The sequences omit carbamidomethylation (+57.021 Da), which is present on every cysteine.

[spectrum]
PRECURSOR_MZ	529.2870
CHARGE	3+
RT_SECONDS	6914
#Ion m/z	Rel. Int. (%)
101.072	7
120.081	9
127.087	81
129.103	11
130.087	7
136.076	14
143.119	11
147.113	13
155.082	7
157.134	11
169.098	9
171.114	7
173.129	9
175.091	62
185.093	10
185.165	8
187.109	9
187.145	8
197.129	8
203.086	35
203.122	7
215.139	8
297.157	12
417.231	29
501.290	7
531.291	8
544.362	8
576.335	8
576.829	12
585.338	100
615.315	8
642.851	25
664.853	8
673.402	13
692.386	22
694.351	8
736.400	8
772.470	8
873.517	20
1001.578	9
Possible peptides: {"AMVDPAQTVEQRLK": 0.99}
Mods: none
Molecular formula: C67H116N20O22S
Mass error: +6.2 ppm
Share of listed intensity explained: 59%
Species: Homo sapiens
Precursor neutral mass: 1584.839 Da
Annotation:
101.072	imm. Q
129.103	y1-18
130.087	y1-17
147.113	y1
169.098	internal PA
175.091	a2
203.086	b2
297.157	internal PAQ
501.290	y8(2+)
544.362	y4
576.335	y10-18(2+)
576.829	y10-17(2+)
585.338	y10(2+)
642.851	y11(2+)
673.402	y5
692.386	y12(2+)
772.470	y6
873.517	y7
1001.578	y8

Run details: The sample was prepared from Homo sapiens. Conditions of this sample: material: colorectal tissue, microdissected cells (FFPE); clinical group: cancer. The sample was digested using trypsin. Fragmentation used: HCD.